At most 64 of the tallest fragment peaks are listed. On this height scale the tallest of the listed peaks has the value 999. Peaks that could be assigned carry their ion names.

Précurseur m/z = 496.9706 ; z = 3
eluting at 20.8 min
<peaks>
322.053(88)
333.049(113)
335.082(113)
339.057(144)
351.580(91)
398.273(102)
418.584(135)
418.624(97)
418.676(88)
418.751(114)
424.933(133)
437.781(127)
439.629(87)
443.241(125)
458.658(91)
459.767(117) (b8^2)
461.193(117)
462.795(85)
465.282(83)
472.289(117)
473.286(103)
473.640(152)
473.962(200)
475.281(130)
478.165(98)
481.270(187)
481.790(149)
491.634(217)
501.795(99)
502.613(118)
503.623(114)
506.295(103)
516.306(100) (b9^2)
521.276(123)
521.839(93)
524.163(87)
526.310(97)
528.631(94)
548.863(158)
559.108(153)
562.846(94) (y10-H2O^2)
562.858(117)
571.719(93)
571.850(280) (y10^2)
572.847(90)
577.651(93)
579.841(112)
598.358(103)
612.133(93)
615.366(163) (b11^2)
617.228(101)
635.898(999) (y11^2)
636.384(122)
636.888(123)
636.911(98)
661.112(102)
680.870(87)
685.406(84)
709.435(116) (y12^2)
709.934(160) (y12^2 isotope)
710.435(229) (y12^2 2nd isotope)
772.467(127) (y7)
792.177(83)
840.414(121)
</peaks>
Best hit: AFKTRISNIPTIK (secure, 99%)
Modified residues: none; Molecular formula: C68H117N19O18; Monoisotopic mass: 1487.8824 Da; Matched intensity: 28%; Bonds covered: 7 of 12; Protein match: Glutathione S-transferase A4 (Gsta4, P24472); Residues the ladder does not order: T4-I6, S7-N8, P10-T11, I12-K13

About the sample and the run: The sample derives from Mus musculus. Proteolytic digestion was not part of the sample preparation. Instrument | timsTOF HT.